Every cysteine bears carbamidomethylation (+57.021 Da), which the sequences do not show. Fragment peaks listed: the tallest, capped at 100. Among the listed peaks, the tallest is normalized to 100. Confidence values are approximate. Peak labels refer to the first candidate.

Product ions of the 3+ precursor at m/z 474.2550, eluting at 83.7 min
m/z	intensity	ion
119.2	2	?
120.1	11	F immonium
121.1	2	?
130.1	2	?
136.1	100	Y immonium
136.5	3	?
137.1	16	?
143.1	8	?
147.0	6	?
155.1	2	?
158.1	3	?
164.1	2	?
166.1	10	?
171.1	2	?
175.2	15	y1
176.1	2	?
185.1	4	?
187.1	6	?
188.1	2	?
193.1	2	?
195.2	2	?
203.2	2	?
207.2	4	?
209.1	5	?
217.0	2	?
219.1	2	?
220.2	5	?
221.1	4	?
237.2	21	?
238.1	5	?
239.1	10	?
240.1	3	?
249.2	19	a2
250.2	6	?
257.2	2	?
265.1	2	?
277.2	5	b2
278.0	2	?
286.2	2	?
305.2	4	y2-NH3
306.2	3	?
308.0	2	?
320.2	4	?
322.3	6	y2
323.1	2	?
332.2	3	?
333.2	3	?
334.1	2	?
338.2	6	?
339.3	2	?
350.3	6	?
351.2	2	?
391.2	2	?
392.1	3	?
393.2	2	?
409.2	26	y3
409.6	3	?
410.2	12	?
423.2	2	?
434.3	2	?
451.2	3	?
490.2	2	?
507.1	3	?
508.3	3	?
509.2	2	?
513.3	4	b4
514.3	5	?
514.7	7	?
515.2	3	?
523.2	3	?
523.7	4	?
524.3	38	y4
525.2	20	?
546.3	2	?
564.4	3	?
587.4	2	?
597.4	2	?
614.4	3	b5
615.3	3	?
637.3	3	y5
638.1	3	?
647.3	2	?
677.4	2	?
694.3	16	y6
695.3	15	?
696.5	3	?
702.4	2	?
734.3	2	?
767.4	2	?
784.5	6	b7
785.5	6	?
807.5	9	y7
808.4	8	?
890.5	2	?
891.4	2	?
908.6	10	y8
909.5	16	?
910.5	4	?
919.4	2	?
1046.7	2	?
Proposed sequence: YLVHTLGIDSFR
Probability correct: 0.99
Mods: none; Molecular formula: C66H101N17O18; Calculated monoisotopic mass: 1419.7510 Da; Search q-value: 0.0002; Source protein: Assimilatory sulfite reductase (ferredoxin) (AB1Y20_008650, A0AB34IV53); Measured neutral mass: 1419.743 Da

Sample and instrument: Organism of origin: Prymnesium parvum. Recorded for this sample: strain: 12B1; material: lyophilized cell pellet; extract: tryptic peptides (urea/SDS lysate). Protein digestion was performed with trypsin. Peptides were fragmented with HCD and the spectra were recorded on Orbitrap Fusion. Low-resolution MS/MS; allow 0.5 m/z on fragment masses.